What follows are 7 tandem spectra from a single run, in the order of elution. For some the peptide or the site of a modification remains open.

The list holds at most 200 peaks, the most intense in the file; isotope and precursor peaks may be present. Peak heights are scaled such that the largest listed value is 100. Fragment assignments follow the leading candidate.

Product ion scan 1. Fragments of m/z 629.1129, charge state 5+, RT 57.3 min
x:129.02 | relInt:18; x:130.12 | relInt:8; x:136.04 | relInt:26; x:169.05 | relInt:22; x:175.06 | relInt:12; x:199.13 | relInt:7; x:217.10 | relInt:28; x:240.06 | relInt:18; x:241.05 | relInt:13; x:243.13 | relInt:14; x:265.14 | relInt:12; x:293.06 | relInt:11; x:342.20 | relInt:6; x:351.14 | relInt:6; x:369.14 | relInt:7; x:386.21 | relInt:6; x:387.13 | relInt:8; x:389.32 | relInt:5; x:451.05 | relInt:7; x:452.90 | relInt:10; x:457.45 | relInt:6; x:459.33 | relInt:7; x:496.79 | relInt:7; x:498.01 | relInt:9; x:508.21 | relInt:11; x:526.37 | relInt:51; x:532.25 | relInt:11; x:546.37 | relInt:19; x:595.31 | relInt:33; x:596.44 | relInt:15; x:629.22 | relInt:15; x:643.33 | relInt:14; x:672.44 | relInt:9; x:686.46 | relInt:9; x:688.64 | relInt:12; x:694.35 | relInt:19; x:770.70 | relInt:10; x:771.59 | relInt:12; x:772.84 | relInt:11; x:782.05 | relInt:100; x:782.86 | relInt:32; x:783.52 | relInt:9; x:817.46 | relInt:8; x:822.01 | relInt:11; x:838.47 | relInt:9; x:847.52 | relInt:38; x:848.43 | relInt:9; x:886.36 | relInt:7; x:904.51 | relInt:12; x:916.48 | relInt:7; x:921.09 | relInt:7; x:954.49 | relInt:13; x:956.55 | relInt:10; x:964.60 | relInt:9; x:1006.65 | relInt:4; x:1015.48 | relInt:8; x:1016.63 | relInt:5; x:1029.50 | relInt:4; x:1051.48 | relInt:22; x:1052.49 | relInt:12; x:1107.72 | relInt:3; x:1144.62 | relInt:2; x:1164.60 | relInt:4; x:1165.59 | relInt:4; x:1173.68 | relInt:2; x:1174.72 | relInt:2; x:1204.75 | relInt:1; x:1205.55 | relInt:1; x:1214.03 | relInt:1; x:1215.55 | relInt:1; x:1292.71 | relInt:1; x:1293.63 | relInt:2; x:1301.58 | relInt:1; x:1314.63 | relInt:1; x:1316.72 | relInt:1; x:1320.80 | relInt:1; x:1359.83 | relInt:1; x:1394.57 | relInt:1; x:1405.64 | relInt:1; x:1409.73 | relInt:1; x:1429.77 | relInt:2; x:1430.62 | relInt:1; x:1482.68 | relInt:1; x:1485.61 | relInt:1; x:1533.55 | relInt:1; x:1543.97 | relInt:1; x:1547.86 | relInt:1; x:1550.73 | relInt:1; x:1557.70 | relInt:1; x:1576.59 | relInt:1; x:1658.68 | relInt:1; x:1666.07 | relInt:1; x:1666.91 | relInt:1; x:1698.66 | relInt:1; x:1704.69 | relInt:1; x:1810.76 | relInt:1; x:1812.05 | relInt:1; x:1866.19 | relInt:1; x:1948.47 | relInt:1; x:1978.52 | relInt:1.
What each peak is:
| m/z | ion |
|---|---|
| 175.06 | y1 |
| 508.21 | y4 |
| 595.31 | y5 |
| 694.35 | y6 |
| 954.49 | y8 |
| 1051.48 | y9 |
| 526.37 | y9(2+) |
| 1164.60 | y10 |
| 1292.71 | y11 |
| 1429.77 | y12 |
| 921.09 | y16(2+) |
| 956.55 | y17(2+) |
| 387.13 | b3 |
| 643.33 | b5 |
| 386.21 | b6(2+) |
| 451.05 | b7(2+) |
| 1029.50 | b8 |
| 686.46 | b12(2+) |
| 240.06 | b2-H2O |
| 369.14 | b3-H2O |
| 783.52 | b14-H2O(2+) |
| 847.52 | b15-H2O(2+) |
| 136.04 | immonium Y |
| 596.44 | y5+i |
| 1052.49 | y9+i |
| 1165.59 | y10+i |
| 1430.62 | y12+i |
Possible sequences:
- KEEQQQEEEAAALVQHKLPPYVSSMDR picked at isotope +1 | firm
Modified residues: none; Share of listed intensity explained: 40%; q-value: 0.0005; From protein: WD repeat-containing protein 91 (Wdr91, Q7TMQ7); Order not fixed by the main ion series: K1-E3, E9-A10, L13-Q15, P20-Y21, S24-D26

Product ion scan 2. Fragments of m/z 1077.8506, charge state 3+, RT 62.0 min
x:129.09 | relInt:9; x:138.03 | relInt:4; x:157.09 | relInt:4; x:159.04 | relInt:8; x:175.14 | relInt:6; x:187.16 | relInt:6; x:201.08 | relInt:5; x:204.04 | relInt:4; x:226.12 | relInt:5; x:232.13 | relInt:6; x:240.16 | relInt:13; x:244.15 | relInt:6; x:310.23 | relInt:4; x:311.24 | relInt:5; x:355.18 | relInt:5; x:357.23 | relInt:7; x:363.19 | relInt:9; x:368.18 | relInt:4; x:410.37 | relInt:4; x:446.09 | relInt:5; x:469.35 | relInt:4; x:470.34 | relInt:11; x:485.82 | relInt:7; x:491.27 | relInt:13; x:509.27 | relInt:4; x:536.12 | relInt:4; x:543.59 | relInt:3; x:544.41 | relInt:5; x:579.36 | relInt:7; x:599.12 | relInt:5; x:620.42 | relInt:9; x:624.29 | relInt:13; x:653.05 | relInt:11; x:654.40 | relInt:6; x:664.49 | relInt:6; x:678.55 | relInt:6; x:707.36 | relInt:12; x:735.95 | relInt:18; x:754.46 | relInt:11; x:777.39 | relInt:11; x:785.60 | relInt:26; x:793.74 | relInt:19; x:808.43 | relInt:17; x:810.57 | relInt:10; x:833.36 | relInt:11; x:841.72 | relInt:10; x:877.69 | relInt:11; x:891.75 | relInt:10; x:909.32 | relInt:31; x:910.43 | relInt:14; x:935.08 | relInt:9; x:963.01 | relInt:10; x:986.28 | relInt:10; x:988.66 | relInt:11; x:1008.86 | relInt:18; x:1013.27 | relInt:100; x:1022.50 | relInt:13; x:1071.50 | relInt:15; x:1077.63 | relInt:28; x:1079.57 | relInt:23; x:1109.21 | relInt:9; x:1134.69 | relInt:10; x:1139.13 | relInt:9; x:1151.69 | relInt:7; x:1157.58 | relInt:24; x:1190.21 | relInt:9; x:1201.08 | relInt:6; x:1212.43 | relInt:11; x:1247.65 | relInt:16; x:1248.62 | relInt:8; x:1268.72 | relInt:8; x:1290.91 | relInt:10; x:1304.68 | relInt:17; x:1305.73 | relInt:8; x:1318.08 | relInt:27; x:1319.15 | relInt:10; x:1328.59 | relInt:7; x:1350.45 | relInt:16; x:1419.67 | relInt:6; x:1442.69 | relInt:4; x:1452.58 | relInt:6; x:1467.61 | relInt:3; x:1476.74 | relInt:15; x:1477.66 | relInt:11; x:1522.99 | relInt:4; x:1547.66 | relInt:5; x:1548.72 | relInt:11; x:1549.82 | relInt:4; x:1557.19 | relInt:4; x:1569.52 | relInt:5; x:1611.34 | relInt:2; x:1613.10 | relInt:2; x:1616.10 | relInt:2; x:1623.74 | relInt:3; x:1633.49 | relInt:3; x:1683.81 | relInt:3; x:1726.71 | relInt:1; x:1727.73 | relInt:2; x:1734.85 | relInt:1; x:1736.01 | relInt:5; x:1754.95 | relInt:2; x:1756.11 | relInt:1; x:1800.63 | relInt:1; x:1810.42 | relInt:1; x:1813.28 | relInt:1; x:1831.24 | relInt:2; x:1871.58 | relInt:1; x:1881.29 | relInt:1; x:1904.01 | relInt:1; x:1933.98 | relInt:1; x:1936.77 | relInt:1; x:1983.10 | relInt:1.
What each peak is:
| m/z | ion |
|---|---|
| 175.14 | y1 |
| 232.13 | y2 |
| 363.19 | y3 |
| 491.27 | y5 |
| 620.42 | y6 |
| 707.36 | y7 |
| 808.43 | y8 |
| 909.32 | y9 |
| 1022.50 | y10 |
| 1247.65 | y13 |
| 624.29 | y13(2+) |
| 1304.68 | y14 |
| 653.05 | y14(2+) |
| 1419.67 | y15 |
| 1476.74 | y16 |
| 1547.66 | y17 |
| 201.08 | b2 |
| 357.23 | b3 |
| 470.34 | b4 |
| 654.40 | b6 |
| 664.49 | b12(2+) |
| 785.60 | b14(2+) |
| 877.69 | b16(2+) |
| 157.09 | y1-H2O |
| 1071.50 | precursor-H2O(3+) |
| 910.43 | y9+i |
| 1248.62 | y13+i |
| 1477.66 | y16+i |
Possible sequences:
- VTRLPSVSDENENQLAGDGPAGLTTSEGAMGR picked at isotope +2 | fair
- VTRLPSVSDEN(+0.98)ENQLAGDGPAGLTTSEGAMGR picked at isotope +1 | speculative
Deamidation and a 13C precursor both add about 1 Da.
From protein: Consortin (Cnst, Q8CBC4)

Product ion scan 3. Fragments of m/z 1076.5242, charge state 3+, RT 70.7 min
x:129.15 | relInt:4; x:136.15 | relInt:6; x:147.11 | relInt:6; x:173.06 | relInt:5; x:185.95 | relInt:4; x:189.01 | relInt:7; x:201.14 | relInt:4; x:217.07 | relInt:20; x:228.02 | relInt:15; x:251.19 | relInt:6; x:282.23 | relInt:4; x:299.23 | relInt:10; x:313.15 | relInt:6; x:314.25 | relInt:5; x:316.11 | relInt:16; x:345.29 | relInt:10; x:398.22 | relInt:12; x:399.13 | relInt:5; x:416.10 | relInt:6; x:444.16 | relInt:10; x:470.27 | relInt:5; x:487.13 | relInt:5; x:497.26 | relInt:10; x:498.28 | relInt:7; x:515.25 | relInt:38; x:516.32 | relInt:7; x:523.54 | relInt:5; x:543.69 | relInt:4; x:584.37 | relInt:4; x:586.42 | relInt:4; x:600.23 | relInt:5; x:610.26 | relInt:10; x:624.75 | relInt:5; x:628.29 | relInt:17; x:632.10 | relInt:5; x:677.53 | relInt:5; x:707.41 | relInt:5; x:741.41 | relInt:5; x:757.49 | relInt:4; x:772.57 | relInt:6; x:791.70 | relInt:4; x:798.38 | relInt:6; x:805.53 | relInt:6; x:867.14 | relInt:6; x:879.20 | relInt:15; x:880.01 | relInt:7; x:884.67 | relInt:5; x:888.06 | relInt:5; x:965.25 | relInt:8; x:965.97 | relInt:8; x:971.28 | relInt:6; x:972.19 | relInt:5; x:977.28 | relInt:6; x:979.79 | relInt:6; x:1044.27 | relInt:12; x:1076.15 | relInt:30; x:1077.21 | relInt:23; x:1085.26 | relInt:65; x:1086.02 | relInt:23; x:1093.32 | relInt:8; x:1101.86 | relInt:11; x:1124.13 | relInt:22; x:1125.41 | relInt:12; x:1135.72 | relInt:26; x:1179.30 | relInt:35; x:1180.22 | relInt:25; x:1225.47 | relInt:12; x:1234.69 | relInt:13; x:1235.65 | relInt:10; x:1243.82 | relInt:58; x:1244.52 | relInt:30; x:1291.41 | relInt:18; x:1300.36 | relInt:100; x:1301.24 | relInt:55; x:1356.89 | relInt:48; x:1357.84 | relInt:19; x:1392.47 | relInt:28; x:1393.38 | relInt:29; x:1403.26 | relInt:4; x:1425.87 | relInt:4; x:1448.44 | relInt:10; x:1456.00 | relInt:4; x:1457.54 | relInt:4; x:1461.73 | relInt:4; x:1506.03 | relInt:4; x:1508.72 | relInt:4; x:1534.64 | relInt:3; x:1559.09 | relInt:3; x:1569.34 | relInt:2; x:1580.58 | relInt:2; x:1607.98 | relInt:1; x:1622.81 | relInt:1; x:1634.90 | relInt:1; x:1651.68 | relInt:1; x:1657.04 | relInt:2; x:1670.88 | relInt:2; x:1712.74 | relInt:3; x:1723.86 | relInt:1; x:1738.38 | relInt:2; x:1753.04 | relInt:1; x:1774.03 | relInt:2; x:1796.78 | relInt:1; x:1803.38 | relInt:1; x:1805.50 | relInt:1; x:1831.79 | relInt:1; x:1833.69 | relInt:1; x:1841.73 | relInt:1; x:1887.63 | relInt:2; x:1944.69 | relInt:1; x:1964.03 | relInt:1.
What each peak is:
| m/z | ion |
|---|---|
| 147.11 | y1 |
| 345.29 | y3 |
| 173.06 | y3(2+) |
| 805.53 | y8 |
| 1225.47 | y12 |
| 1085.26 | y20(2+) |
| 1135.72 | y21(2+) |
| 1179.30 | y22(2+) |
| 1243.82 | y23(2+) |
| 1300.36 | y24(2+) |
| 1356.89 | y25(2+) |
| 1392.47 | y26(2+) |
| 971.28 | y27(3+) |
| 1506.03 | y28(2+) |
| 217.07 | b2 |
| 316.11 | b3 |
| 444.16 | b4 |
| 515.25 | b5 |
| 628.29 | b6 |
| 741.41 | b7 |
| 1101.86 | b20(2+) |
| 129.15 | y1-H2O |
| 1234.69 | y23-H2O(2+) |
| 497.26 | b5-H2O |
| 610.26 | b6-H2O |
| 189.01 | a2 |
| 1291.41 | y24-H2O(2+) or y24-NH3(2+) |
| 136.15 | immonium Y |
Possible sequences:
- SEVQAIIESTPELDMDKDLSGYKGSSTPTK picked at isotope +1 | firm
Modified residues: none; Share of listed intensity explained: 50%; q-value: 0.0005; From protein: C-Jun-amino-terminal kinase-interacting protein 4 (Spag9, Q58A65); Order not fixed by the main ion series: S1-E2, P11-D18, L19-S20, G21-Y22, K23-T27, P28-T29

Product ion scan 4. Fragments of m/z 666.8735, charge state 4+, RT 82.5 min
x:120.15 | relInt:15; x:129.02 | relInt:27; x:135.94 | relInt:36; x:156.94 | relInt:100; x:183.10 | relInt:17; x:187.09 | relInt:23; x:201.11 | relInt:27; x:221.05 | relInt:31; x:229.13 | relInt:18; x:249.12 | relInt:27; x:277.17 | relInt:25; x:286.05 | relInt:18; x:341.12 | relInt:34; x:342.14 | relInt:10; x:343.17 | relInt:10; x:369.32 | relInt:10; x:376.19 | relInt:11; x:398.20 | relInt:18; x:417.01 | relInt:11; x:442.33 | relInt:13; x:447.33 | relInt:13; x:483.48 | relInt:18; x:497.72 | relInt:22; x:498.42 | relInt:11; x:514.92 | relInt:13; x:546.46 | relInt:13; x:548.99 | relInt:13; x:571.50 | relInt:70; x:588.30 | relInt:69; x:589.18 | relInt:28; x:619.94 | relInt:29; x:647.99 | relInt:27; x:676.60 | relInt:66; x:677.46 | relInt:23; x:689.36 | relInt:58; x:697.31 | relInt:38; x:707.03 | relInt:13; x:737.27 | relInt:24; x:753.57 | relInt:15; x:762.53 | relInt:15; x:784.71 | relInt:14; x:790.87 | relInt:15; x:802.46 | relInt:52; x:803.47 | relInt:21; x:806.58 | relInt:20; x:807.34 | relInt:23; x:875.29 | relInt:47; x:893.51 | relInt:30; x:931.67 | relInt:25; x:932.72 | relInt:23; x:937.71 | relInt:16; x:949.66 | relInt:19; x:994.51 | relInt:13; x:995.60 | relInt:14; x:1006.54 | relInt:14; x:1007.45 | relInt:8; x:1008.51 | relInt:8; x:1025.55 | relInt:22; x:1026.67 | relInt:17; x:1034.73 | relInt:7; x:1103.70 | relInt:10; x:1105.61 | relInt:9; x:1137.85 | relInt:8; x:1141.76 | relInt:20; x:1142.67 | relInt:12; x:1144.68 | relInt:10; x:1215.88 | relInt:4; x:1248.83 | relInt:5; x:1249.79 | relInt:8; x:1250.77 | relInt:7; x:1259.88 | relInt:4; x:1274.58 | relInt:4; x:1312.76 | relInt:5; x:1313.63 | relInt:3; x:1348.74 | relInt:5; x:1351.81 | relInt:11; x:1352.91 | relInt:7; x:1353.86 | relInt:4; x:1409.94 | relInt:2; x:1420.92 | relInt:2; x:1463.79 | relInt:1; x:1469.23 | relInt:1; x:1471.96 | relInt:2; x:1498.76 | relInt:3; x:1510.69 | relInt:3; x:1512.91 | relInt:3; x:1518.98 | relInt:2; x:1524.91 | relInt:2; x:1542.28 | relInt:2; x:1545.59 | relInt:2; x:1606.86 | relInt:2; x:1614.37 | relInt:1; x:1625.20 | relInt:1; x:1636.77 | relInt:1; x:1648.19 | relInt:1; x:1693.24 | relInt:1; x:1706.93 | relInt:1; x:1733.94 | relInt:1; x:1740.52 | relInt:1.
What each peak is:
| m/z | ion |
|---|---|
| 376.19 | y3 |
| 588.30 | y5 |
| 689.36 | y6 |
| 802.46 | y7 |
| 1215.88 | y12 |
| 1312.76 | y13 |
| 994.51 | b9 |
| 497.72 | b9(2+) |
| 1141.76 | b10 |
| 571.50 | b10(2+) |
| 619.94 | b11(2+) |
| 1351.81 | b12 |
| 676.60 | b12(2+) |
| 875.29 | b17(2+) |
| 931.67 | b18(2+) |
| 647.99 | y13-H2O(2+) |
| 806.58 | b7-H2O |
| 1144.68 | y11 or b22(2+) |
| 120.15 | immonium F |
| 589.18 | y5+i |
| 803.47 | y7+i |
| 1142.67 | b10+i |
| 1313.63 | y13+i |
| 1352.91 | b12+i |
Possible sequences:
- KERPISLGIFPLPAGDGLLTPDTQK picked at isotope +1 | good
Modified residues: none; Share of listed intensity explained: 40%; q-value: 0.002; From protein: C-Jun-amino-terminal kinase-interacting protein 4 (Spag9, Q58A65); Order not fixed by the main ion series: K1-I9, A14-G17, P21-D22, T23-K25

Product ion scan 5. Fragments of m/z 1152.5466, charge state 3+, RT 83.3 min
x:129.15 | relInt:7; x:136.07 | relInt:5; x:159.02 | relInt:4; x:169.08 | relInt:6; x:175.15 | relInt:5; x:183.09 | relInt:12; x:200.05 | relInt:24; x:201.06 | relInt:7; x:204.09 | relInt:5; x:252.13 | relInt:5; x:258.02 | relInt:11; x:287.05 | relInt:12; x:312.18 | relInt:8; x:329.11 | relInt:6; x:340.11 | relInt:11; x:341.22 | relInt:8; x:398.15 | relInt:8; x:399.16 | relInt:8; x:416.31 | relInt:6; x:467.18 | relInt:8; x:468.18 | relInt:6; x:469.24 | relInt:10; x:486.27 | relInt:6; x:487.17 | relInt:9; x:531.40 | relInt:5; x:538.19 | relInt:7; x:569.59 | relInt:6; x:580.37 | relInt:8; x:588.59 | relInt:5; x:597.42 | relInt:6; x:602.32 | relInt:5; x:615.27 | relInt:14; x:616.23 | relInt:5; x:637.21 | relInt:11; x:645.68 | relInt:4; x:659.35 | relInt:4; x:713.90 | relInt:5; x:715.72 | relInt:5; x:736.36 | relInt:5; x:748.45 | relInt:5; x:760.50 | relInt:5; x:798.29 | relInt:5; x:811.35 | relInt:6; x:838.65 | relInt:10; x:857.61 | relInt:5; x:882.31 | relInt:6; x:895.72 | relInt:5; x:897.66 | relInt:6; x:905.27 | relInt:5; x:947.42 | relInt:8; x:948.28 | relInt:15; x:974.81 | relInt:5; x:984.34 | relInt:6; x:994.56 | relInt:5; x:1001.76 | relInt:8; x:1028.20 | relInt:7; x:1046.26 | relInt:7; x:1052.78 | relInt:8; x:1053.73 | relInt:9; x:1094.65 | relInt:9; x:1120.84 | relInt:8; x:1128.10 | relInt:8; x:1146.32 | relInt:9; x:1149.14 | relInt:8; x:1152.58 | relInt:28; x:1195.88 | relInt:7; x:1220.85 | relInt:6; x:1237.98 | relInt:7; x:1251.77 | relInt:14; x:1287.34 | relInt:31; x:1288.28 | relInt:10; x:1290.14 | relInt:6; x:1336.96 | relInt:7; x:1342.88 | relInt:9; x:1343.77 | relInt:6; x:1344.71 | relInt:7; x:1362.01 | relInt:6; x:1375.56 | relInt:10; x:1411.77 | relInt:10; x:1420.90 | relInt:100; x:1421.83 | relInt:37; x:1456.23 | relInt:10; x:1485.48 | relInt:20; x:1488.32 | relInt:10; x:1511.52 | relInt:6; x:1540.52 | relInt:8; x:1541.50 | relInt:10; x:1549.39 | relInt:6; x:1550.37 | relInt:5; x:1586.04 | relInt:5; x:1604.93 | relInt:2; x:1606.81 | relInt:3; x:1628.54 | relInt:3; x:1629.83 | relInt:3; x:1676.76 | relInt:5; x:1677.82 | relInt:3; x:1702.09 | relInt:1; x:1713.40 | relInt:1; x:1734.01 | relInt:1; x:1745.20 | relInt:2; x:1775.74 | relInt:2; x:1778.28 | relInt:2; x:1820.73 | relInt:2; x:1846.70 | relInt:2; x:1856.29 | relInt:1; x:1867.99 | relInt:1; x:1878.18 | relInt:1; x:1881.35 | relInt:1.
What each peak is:
| m/z | ion |
|---|---|
| 204.09 | y2 |
| 531.40 | y5 |
| 602.32 | y6 |
| 659.35 | y7 |
| 1375.56 | y13 |
| 1676.76 | y16 |
| 1775.74 | y17 |
| 1846.70 | y18 |
| 1251.77 | y24(2+) |
| 1287.34 | y25(2+) |
| 1420.90 | y28(2+) |
| 1485.48 | y29(2+) |
| 200.05 | b2 |
| 287.05 | b3 |
| 486.27 | b5 |
| 615.27 | b6 |
| 882.31 | b9 |
| 258.02 | y3-NH3 |
| 183.09 | b2-NH3 |
| 340.11 | b4-H2O |
| 469.24 | b5-NH3 |
| 616.23 | b6+i |
| 1677.82 | y16+i |
Possible sequences:
- AQSAQEPAVAQ(+0.98)AVVEEAVATEAEEEEEGAKQAGK | tentative
- AQSAQEPAVAQAVVEEAVATEAEEEEEGAKQAGK picked at isotope +1 | speculative
Deamidation and a 13C precursor both add about 1 Da.
From protein: IQ motif and SEC7 domain-containing protein 3 (Iqsec3, Q3TES0)

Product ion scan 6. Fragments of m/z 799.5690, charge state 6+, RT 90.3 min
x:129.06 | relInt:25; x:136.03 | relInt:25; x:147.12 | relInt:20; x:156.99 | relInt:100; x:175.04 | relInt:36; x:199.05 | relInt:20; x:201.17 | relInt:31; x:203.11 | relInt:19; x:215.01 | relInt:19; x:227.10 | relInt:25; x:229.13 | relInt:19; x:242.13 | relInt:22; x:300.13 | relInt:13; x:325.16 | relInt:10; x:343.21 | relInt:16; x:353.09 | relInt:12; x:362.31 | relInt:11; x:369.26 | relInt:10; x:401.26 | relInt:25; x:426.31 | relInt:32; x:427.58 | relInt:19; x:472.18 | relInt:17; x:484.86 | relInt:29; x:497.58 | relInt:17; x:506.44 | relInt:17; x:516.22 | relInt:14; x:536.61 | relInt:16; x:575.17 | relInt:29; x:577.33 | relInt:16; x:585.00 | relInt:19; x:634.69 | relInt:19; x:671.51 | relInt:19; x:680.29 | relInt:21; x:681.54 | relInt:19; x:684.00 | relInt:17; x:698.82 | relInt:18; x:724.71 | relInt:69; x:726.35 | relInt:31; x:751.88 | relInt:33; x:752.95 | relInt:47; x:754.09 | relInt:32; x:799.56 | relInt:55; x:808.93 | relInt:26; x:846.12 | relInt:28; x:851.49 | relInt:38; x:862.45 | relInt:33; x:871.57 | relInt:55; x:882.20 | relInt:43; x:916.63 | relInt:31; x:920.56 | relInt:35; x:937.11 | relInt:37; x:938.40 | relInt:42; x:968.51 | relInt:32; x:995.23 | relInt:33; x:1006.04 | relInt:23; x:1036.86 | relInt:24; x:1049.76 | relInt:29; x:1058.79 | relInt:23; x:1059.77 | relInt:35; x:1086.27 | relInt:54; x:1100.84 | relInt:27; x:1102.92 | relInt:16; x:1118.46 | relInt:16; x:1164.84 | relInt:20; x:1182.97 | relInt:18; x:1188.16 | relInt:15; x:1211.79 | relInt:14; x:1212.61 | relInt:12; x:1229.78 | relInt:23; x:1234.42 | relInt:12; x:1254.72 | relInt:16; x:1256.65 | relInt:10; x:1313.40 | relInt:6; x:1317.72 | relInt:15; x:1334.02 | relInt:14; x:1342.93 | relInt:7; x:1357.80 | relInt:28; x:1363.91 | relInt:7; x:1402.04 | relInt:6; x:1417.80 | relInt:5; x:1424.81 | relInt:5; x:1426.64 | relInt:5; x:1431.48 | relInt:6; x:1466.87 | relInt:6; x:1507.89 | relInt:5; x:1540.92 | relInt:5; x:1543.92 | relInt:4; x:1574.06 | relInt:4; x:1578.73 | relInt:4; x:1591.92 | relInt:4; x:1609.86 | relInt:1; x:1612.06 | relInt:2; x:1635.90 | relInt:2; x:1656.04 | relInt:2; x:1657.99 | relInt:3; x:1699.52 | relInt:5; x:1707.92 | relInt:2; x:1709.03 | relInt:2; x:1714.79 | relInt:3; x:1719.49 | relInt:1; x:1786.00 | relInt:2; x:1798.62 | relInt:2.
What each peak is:
| m/z | ion |
|---|---|
| 147.12 | y1 |
| 851.49 | y7 |
| 426.31 | y7(2+) |
| 671.51 | y11(2+) |
| 752.95 | y12(2+) |
| 882.20 | y14(2+) |
| 938.40 | y15(2+) |
| 995.23 | y16(2+) |
| 1059.77 | y17(2+) |
| 353.09 | b5(2+) |
| 401.26 | b6(2+) |
| 506.44 | b8(2+) |
| 575.17 | b9(2+) |
| 920.56 | b15(2+) |
| 1086.27 | b18(2+) |
| 1578.73 | b27(2+) |
| 227.10 | y2-NH3 |
| 1466.87 | y25-H2O(2+) |
| 129.06 | a1 or y1-H2O |
| 136.03 | immonium Y |
Possible sequences:
- RYDRLPPIHQFSIESDTDLSETAELIEEYEVFDPTRPRPK picked at isotope +3 | firm
Modified residues: none; Share of listed intensity explained: 28%; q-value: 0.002; From protein: Adenylate kinase isoenzyme 5 (Ak5, Q920P5); Order not fixed by the main ion series: R1-L5, P7-I8, Q10-S15, D16-D18, L19-A23, E30-D33, P34-P39

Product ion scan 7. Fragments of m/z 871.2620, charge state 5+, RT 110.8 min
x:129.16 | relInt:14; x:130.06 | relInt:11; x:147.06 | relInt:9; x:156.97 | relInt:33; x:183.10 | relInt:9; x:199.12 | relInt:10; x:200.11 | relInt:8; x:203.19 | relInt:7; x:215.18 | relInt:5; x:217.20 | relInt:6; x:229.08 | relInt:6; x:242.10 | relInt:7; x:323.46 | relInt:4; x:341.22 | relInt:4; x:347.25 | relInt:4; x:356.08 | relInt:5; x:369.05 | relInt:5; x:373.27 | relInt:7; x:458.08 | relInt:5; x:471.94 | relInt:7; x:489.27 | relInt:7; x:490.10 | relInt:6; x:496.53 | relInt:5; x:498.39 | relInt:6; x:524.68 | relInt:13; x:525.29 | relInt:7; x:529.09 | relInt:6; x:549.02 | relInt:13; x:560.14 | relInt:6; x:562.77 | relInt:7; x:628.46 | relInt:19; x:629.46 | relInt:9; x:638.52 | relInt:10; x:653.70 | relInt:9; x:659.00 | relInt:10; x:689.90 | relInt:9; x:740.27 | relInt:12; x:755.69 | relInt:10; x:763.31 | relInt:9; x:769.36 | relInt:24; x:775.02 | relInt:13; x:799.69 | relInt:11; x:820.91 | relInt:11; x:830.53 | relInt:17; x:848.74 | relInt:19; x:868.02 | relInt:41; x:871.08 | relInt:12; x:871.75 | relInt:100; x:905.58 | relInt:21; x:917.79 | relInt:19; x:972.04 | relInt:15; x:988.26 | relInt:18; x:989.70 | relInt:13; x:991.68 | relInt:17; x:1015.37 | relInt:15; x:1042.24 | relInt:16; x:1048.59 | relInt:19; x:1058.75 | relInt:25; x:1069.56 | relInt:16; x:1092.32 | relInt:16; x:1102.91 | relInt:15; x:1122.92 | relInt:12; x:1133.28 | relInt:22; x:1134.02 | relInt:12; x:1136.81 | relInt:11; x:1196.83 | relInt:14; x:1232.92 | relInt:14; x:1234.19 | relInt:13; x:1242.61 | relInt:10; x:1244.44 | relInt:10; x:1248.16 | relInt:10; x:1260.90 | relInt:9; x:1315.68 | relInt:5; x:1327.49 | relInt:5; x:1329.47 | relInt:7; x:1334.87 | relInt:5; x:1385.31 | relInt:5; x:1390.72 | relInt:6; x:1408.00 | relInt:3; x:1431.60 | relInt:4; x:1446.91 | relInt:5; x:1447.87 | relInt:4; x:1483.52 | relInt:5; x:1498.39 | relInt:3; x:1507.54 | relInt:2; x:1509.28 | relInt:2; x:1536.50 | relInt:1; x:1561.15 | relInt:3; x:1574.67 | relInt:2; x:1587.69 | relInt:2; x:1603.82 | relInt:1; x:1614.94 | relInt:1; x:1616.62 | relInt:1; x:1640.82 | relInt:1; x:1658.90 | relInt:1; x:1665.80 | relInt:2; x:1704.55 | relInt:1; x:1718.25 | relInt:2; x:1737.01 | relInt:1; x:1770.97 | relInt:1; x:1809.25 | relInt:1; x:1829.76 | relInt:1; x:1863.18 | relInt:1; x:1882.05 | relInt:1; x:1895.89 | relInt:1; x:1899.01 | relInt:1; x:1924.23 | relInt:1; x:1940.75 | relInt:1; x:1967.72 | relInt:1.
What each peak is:
| m/z | ion |
|---|---|
| 147.06 | y1 |
| 347.25 | y3 |
| 628.46 | y6 |
| 991.68 | y9 |
| 496.53 | y9(2+) |
| 848.74 | y23(3+) |
| 1385.31 | y25(2+) |
| 489.27 | b8(2+) |
| 1446.91 | b13 |
| 905.58 | b16(2+) |
| 1134.02 | b20(2+) |
| 1334.87 | b24(2+) |
| 1196.83 | b32(3+) |
| 1863.18 | b33(2+) |
| 1242.61 | b33(3+) |
| 242.10 | y2-H2O |
| 129.16 | a1 or y1-H2O |
| 524.68 | b9(2+) or y10(2+) |
| 1048.59 | y10 or b9 |
| 868.02 | precursor-H2O(5+) |
| 629.46 | y6+i |
| 1447.87 | b13+i |
Possible sequences:
- RMNFPIFAALLGN(+0.98)HILPDEDLAAFHWSLLGPEHPLASLK | speculative
- RMNFPIFAALLGNHILPDEDLAAFHWSLLGPEHPLASLK picked at isotope +1 | speculative
- RMN(+0.98)FPIFAALLGNHILPDEDLAAFHWSLLGPEHPLASLK | speculative

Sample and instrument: Taxonomy: Mus musculus. Protease used: trypsin. Instrument = Orbitrap Fusion; fragmentation = HCD. Fragments were measured at unit resolution, so match them within 0.5 m/z.